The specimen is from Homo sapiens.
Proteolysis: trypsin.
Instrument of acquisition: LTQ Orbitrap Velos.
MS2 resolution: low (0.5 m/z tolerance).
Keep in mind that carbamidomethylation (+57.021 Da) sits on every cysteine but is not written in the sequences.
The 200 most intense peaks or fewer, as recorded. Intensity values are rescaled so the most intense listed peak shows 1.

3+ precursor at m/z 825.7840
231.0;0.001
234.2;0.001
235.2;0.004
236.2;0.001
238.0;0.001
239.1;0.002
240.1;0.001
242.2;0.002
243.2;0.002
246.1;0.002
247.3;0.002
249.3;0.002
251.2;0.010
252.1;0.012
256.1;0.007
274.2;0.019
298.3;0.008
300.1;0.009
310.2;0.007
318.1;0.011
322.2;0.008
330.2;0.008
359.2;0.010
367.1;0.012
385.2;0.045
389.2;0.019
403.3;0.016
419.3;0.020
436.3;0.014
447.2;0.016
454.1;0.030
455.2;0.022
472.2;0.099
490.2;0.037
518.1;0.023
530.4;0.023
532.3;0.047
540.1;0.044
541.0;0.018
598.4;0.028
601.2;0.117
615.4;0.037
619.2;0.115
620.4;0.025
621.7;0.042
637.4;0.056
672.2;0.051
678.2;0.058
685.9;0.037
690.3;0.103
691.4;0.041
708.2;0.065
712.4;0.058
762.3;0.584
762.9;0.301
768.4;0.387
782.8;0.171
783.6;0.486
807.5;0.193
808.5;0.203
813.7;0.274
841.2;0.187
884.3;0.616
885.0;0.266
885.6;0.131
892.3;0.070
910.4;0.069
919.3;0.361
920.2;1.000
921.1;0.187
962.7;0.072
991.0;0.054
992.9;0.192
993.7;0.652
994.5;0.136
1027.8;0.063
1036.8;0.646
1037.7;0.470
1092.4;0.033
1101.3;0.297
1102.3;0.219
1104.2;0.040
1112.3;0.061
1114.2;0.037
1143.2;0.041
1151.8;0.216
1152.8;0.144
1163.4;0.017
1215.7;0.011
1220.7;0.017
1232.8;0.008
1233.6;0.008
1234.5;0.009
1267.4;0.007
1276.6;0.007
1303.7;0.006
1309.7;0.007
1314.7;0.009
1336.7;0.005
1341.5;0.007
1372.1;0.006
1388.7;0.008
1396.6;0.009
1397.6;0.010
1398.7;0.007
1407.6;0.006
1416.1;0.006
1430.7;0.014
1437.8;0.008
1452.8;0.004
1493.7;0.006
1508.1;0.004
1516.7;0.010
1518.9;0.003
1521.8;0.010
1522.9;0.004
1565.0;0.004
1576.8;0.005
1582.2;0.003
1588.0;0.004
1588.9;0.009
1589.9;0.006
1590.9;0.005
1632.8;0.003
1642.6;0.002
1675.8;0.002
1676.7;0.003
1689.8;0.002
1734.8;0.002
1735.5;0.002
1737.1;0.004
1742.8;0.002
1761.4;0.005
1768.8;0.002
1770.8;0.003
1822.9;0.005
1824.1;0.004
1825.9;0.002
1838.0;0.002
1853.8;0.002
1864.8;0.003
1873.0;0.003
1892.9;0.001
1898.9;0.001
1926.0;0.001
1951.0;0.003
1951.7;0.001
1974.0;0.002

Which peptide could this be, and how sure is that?
TATESFASDPILYR[+6.0201]PVAVALDTK[+4.0251] (secure)

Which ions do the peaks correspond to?
920.2 = y17^2+, 993.7 = y18^2+, 1036.8 = y19^2+, 884.3 = y16^2+, 783.6 = y14^2+, 768.4 = y21^3+, 1101.3 = y20^2+, 1151.8 = y21^2+, 841.2 = y15^2+, 619.2 = b6-18, 690.3 = b7-18 or b13-18^2+, 472.2 = b5-18, 892.3 = b9-18, 910.4 = b9, 708.2 = b7, 637.4 = b6, 385.2 = b4-18, 621.7 = y11^2+, 1143.2 = y21-18^2+, 490.2 = b5

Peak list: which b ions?
b5, b6, b7 and b9.

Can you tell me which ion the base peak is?
m/z 920.2 is identified as y17^2+, representing the last 17 residues (ASDPILYRPVAVALDTK), charge 2+.

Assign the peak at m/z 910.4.
What appears at m/z 910.4 is b9, namely the first 9 residues (TATESFASD), charge 1+.